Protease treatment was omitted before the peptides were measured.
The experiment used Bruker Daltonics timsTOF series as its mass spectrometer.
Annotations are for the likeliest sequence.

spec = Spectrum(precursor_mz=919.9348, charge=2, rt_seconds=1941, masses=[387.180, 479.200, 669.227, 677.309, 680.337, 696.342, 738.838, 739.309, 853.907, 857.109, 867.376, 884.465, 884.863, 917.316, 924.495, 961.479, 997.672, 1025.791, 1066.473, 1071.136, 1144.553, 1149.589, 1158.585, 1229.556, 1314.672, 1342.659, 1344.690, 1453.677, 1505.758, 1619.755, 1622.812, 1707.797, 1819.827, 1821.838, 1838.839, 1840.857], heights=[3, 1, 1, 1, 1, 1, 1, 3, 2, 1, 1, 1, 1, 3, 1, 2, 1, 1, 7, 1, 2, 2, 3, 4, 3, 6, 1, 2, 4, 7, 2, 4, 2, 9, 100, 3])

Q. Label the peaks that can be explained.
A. 1838.839 p, 1619.755 b13, 1342.659 b11, 1229.556 b10, 1505.758 b12, 1314.672 a11, 739.309 y6, 853.907 b14++, 867.376 y7, 696.342 b6, 479.200 y4-H2O

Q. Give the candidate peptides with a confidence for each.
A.
* HDSSIRYLQEIYNSN | very high

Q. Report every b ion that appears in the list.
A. b6, b10, b11, b12, b13 and b14.

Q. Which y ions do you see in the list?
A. y6 and y7.

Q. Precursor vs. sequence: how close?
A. The mass error is -2.4 ppm, as the calculated m/z is 919.9370.